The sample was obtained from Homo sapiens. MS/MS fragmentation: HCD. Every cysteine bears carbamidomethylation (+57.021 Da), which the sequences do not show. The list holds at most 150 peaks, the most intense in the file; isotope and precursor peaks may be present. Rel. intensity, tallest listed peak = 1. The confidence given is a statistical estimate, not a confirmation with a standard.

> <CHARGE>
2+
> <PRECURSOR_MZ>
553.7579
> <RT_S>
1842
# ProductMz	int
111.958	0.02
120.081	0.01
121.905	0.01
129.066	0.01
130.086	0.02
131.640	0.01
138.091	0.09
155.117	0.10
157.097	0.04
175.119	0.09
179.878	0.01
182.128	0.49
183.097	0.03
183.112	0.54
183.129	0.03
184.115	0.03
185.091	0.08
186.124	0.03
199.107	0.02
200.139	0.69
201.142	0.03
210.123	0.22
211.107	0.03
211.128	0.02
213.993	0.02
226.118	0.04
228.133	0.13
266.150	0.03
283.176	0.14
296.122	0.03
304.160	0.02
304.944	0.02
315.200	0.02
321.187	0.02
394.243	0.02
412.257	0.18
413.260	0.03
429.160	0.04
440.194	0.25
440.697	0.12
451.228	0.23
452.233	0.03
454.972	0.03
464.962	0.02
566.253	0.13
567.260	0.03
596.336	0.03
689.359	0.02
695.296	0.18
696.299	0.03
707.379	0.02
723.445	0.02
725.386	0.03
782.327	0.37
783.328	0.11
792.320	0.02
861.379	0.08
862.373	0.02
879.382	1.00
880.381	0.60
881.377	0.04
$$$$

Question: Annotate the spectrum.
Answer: 175.119 y1 +R, 304.160 y2 +E, 451.228 y3 +F, 566.253 y4 +D, 695.296 y5 +E, 782.327 y6 +S, 879.382 y7 +P, 440.194 y7^2, 228.133 b2 +QV, 210.123 b2-H2O, 211.107 b2-NH3, 200.139 a2, 157.097 int. PS-CO, 185.091 int. PS, 429.160 int. PSED, 120.081 imm(F), 201.142 a2 iso1, 211.128 b2-H2O iso1, 440.697 y7^2 iso1, 452.233 y3 iso1, 567.260 y4 iso1, 696.299 y5 iso1, 783.328 y6 iso1, 880.381 y7 iso1, 881.377 y7 iso2

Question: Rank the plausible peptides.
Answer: QVPSEDFER
Match confidence: very strong, 99%

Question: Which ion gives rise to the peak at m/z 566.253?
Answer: m/z 566.253, ion y4, the last 4 residues (DFER), charge 1+.

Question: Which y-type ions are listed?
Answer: y1, y2, y3, y4, y5, y6 and y7.

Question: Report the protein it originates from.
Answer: Coxsackievirus and adenovirus receptor (CXADR, P78310), residues 320 to 328.